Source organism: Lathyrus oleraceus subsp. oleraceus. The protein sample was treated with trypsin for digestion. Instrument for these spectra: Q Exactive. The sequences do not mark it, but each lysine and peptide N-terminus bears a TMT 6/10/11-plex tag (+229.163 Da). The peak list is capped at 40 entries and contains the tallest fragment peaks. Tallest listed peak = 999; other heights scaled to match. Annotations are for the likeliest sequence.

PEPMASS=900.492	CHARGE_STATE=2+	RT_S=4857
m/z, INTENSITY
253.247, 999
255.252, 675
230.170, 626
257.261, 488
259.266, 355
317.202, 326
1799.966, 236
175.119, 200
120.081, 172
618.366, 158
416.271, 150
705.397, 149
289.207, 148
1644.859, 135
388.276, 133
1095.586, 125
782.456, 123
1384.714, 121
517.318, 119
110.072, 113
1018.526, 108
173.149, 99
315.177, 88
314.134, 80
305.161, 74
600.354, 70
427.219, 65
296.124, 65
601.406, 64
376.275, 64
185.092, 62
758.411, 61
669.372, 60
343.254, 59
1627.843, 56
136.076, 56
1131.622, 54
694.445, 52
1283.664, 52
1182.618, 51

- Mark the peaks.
  230.170 → intact tag
317.202 → b1
1799.966 → precursor
175.119 → y1
120.081 → immonium F
618.366 → b4
416.271 → b2
705.397 → b5
289.207 → a1
388.276 → a2
1095.586 → y9
782.456 → y6
1384.714 → y12
517.318 → b3
1018.526 → b8
314.134 → internal PSE
305.161 → y2-NH3
600.354 → b4-H2O
427.219 → internal PSEL
296.124 → internal PSE-H2O
669.372 → y5
1283.664 → y11
1182.618 → y10

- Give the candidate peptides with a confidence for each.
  {"SVTTSPSELLSFFR": "high"}

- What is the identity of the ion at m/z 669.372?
  Assignment for m/z 669.372: y5, i.e. the last 5 residues (LSFFR), charge 1+.